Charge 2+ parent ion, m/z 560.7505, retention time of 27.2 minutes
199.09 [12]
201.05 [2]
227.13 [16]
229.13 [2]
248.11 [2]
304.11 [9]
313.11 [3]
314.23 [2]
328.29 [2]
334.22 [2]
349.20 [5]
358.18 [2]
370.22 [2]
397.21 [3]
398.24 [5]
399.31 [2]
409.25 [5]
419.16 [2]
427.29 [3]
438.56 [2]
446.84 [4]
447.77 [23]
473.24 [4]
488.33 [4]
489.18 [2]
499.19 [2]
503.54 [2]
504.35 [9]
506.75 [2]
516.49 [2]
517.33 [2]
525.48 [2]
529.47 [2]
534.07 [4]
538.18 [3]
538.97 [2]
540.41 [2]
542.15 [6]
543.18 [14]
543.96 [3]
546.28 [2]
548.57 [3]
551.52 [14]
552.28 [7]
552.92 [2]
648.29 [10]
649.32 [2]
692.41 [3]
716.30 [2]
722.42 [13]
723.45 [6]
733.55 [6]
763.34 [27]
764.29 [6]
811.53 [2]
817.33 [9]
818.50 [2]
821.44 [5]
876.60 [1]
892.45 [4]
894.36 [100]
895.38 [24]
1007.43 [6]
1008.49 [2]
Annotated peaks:
199.09  a2
227.13  b2
304.11  y2
419.16  y3
447.77  y7^2+
473.24  b4
504.35  y8^2+
551.52  p-H2O^2+
648.29  y5
649.32  y5 13C
763.34  y6
764.29  y6 13C
817.33  b7
818.50  b7 13C
894.36  y7
895.38  y7 13C
1007.43  y8
1008.49  y8 13C
Proposed peptide: ILMDNDDER
Match probability: 99%
Elemental formula: C44H73N13O19S; Mass error: -0.2 ppm; Bonds covered: 6 of 8; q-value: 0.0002; Measured neutral mass: 1119.486 Da

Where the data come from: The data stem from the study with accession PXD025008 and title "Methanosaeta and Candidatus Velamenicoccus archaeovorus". Digest: trypsin. The spectra come from LTQ Orbitrap Velos, and fragmentation was by CID. Low-resolution MS/MS; allow 0.5 m/z on fragment masses.